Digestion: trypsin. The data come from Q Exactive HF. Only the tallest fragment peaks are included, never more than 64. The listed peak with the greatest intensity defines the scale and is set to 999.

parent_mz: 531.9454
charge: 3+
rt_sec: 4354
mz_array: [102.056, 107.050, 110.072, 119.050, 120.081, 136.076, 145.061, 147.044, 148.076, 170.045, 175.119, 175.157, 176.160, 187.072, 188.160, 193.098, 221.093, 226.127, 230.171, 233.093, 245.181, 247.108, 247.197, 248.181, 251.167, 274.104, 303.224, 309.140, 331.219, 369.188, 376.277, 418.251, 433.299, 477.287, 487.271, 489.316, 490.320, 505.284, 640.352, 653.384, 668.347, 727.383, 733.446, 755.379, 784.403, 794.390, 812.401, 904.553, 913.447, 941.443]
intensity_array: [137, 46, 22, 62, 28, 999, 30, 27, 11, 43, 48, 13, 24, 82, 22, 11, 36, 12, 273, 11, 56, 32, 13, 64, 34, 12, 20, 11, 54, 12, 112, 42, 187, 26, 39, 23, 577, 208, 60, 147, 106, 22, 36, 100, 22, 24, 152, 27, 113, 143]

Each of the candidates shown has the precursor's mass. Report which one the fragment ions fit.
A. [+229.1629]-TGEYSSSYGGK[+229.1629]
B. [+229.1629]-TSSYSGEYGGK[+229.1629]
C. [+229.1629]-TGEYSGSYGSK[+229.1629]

Chosen: B ([+229.1629]-TSSYSGEYGGK[+229.1629]). Counting the matched b and y ions gives 6 for A, 11 for B and 2 for C.

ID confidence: almost certain, 99%
Peak assignments: 102.06 -> imm E, 136.08 -> imm Y, 145.06 -> internal SG, 187.07 -> internal GE, 193.10 -> internal YG-CO, 221.09 -> internal YG, 230.17 -> tag ion, 274.10 -> internal SGE, 303.22 -> a1, 331.22 -> b1, 376.28 -> y1, 418.25 -> b2, 433.30 -> y2, 477.29 -> a3, 487.27 -> b3-H2O, 490.32 -> y3, 505.28 -> b3, 640.35 -> a4, 653.38 -> y4, 668.35 -> b4, 727.38 -> a5, 755.38 -> b5, 784.40 -> a6, 794.39 -> b6-H2O, 812.40 -> b6, 913.45 -> a7, 941.44 -> b7